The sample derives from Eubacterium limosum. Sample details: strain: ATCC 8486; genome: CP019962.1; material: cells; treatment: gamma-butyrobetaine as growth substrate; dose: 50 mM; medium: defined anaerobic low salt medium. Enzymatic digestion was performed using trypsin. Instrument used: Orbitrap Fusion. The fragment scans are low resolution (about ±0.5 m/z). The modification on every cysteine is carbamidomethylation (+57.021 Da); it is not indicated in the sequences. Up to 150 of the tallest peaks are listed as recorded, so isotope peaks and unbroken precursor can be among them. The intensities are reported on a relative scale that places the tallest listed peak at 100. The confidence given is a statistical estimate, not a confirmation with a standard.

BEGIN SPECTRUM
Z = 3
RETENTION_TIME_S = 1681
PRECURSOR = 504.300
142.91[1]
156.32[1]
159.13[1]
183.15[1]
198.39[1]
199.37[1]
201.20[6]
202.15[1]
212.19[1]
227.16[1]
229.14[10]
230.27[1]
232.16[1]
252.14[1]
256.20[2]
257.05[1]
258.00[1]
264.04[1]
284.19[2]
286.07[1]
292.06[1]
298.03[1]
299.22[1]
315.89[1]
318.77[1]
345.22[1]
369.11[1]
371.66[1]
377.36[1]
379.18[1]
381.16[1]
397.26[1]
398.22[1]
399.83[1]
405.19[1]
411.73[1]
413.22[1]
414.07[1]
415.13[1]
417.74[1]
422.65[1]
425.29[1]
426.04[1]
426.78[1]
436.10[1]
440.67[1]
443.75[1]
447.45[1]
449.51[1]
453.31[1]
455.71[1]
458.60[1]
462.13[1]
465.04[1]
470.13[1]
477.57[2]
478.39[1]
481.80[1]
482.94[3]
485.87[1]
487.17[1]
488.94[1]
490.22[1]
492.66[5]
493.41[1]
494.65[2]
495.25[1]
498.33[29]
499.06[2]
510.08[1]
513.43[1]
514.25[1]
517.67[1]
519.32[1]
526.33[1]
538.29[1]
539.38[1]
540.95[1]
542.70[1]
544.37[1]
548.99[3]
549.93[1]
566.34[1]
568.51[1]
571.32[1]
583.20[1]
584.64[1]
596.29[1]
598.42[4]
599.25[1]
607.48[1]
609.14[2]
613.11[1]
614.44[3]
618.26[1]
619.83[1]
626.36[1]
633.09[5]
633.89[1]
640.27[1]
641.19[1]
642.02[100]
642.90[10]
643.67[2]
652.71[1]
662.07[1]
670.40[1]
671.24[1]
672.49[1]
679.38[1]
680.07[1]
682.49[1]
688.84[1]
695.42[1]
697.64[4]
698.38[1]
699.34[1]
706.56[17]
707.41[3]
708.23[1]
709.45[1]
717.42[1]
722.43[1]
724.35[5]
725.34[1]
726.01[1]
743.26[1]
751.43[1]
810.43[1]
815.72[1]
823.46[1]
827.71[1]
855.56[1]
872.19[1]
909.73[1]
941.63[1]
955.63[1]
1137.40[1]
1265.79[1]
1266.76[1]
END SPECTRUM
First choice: VESVAAVLKPGDVVK (0.99)
Modifications: none
Calculated mass: 1509.8766 Da
Intensity explained: 57%
Bond coverage: 5 of 14
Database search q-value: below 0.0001
Protein match: 4-hydroxy-3-methylbut-2-enyl diphosphate reductase (ispH, A0AAC9W4U9)
Neutral mass: 1509.878 Da
Order taken from the database: A5-K9, P10-K15
Peak annotations:
  614.44 y6
  548.99 y11^2+
  598.42 y12^2+
  642.02 y13^2+
  706.56 y14^2+
  229.14 b2
  724.35 y7-H2O
  697.64 y14-H2O^2+
  201.20 a2
  725.34 y7-H2O M+1